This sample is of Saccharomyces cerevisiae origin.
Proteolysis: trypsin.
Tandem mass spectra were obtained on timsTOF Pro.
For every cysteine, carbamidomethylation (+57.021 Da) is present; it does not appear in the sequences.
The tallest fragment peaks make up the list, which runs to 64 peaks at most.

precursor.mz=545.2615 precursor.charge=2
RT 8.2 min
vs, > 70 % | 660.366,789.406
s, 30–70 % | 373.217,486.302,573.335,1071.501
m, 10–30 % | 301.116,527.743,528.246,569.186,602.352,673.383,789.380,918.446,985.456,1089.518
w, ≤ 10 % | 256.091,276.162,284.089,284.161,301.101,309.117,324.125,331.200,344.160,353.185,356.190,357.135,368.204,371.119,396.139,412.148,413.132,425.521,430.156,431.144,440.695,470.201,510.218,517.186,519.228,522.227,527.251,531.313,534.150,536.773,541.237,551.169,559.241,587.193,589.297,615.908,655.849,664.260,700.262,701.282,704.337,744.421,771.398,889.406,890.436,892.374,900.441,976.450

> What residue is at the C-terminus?
R (arginine).

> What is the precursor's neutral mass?
Computed: 1088.508 Da. Method: (m/z − 1.00728) × 2.

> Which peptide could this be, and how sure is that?
NGEESSLPTR (confidence 99%)

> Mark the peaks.
y2+ 276.162
b3-NH3+ 284.089
b3+ 301.116
y3-NH3+ 356.190
y3+ 373.217
b4-H2O+ 412.148
b4-NH3+ 413.132
b4+ 430.156
y4+ 486.302
b5+ 517.186
y5+ 573.335
b6-NH3+ 587.193
y6+ 660.366
y7-H2O+ 771.398
y7+ 789.406
y8-H2O+ 900.441
y8+ 918.446
precursor+ 1089.518

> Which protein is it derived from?
Glucosidase 2 subunit alpha (ROT2, P38138), residues 919 to 928.

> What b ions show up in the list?
b3, b4 and b5.